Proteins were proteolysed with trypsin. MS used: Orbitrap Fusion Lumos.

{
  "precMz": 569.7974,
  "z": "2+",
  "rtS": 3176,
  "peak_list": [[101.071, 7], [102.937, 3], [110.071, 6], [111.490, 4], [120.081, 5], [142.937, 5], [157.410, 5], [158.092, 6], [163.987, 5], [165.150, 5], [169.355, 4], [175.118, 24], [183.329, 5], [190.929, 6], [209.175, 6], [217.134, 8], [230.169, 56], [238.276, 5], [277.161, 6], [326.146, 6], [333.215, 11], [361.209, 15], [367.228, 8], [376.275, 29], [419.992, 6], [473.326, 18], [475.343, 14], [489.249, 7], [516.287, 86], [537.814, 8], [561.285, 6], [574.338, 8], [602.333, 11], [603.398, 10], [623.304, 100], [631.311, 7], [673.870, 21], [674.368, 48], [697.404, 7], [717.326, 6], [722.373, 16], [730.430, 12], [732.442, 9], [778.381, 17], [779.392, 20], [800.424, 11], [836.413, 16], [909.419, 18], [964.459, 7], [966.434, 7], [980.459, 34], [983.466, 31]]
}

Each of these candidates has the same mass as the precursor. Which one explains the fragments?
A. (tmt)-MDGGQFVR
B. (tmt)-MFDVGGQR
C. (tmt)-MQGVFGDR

B ((tmt)-MFDVGGQR).

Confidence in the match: 99%
Assigned peaks: 101.071 immonium Q, 120.081 immonium F, 158.092 y1-NH3, 175.118 y1, 230.169 cleaved tag, 333.215 a1, 361.209 b1, 516.287 y5, 561.285 p-NH3²⁺, 623.304 b3, 631.311 y6, 722.373 b4, 778.381 y7, 779.392 b5, 836.413 b6